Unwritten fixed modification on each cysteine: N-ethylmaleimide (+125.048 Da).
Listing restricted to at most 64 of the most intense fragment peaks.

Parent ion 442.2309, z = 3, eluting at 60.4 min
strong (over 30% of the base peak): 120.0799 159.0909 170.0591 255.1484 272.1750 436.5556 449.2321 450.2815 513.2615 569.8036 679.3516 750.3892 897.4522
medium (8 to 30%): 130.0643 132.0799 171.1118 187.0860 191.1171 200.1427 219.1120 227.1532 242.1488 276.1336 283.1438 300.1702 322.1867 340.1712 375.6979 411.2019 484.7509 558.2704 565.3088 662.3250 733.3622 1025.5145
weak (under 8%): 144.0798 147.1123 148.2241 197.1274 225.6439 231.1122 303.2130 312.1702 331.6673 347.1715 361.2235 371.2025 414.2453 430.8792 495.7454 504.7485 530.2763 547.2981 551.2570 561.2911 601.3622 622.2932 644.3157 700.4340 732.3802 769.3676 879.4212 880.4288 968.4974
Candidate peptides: {"WLGAFANDFRK": "99%"}
Mods: none; Chemical formula: C63H89N17O15; Calculated mass: 1323.6724 Da; Precursor mass error: -1.2 ppm; Backbone bonds with an ion: 10 of 10; Neutral mass: 1323.671 Da
Peak labels:
- F immonium, 120.08
- y1, 147.11
- W immonium, 159.09
- internal-LG, 171.11
- internal-AF-CO, 191.12
- internal-AF, 219.11
- y3 2+, 225.64
- internal-LGA, 242.15
- a2, 272.18
- internal-GAF, 276.13
- b2, 300.17
- y2, 303.21
- y5-NH3 2+, 331.67
- internal-GAFA, 347.17
- y6 2+, 375.70
- parent-NH3 3+, 436.56
- y7 2+, 449.23
- y3, 450.28
- y8 2+, 484.75
- y9-NH3 2+, 504.75
- y9 2+, 513.26
- y4-H2O, 547.30
- y10-NH3 2+, 561.29
- y4, 565.31
- y10 2+, 569.80
- y5-NH3, 662.33
- y5, 679.35
- y6-H2O, 732.38
- y6-NH3, 733.36
- y6, 750.39
- y7-NH3, 880.43
- y7, 897.45
- y8, 968.50
- y9, 1025.51

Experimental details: The study covers Yarrowia lipolytica and Rhodotorula toruloides. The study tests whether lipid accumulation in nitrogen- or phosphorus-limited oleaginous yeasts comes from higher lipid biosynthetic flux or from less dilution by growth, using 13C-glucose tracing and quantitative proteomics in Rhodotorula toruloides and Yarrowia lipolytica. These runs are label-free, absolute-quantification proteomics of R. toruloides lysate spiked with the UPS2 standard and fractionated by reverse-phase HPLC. Conditions of this sample: strain: IFO0880; material: cells; method: label-free data-dependent acquisition, Orbitrap Fusion Lumos. The protease here was trypsin. Spectra were acquired by HCD fragmentation.